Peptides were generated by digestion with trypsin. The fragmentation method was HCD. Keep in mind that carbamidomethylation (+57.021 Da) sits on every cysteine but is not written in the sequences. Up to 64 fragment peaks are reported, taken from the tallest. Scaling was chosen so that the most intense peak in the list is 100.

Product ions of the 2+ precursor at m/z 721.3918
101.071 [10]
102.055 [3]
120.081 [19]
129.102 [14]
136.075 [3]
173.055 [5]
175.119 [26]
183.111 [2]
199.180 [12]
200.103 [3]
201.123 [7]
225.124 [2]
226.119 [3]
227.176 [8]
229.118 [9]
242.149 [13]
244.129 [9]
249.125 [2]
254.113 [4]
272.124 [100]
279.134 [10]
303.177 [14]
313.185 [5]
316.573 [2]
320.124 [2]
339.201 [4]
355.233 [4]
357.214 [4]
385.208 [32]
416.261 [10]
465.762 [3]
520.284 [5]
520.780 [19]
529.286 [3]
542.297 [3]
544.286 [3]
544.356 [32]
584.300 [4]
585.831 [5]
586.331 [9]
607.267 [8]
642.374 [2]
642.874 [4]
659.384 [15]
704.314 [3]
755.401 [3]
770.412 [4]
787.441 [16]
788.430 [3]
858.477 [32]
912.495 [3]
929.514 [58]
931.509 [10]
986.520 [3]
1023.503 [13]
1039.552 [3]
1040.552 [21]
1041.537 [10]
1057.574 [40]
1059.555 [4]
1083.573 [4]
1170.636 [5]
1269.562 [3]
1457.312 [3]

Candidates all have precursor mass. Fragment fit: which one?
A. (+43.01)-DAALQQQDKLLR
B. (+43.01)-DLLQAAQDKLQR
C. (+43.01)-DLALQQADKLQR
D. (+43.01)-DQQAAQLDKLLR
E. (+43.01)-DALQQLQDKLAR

Choose B, (+43.01)-DLLQAAQDKLQR. The counts of b and y ions that match are 2 for A, 15 for B, 12 for C, 2 for D and 2 for E.

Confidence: confident, 99%
Labelled peaks:
175.119,y1
303.177,y2
416.261,y3
544.356,y4
659.384,y5
787.441,y6
858.477,y7
929.514,y8
1057.574,y9
529.286,y9²⁺
585.831,y10²⁺
642.374,y11²⁺
272.124,b2
385.208,b3
584.300,b5
770.412,y6-NH3
912.495,y8-NH3
1040.552,y9-NH3
520.284,y9-H2O²⁺
520.780,y9-NH3²⁺
254.113,b2-H2O
244.129,a2
357.214,a3
199.180,int. LL-CO
200.103,int. QA
227.176,int. LL
242.149,int. LQ
313.185,int. LQA
355.233,int. LLQ
101.071,imm. Q